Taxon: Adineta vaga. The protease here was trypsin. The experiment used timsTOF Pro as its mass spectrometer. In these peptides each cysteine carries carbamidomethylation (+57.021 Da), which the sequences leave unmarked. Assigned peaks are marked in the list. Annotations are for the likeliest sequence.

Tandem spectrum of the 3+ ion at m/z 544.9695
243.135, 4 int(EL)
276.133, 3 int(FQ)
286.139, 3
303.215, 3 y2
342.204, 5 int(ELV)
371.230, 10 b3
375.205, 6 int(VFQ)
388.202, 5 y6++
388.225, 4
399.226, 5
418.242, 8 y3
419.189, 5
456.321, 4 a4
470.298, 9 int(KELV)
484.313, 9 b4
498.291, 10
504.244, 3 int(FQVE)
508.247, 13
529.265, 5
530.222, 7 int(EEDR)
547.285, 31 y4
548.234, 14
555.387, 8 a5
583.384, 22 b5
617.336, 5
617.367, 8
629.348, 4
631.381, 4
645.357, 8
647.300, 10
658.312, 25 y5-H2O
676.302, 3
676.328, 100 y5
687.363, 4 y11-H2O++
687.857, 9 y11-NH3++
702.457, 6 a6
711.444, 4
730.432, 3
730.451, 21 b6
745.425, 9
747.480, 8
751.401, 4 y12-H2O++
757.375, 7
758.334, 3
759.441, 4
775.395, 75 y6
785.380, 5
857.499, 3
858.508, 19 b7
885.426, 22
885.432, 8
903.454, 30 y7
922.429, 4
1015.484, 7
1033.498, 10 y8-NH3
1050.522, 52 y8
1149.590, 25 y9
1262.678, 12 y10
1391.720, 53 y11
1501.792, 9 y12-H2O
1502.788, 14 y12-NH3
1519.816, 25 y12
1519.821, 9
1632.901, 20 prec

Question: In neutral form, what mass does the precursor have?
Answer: Take the m/z, subtract 1.00728, multiply what remains by 3, and you get 1631.887 Da.

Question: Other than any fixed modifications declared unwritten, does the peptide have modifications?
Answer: None to report.

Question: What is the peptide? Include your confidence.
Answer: LKELVFQVEEDRK (confidence 99%)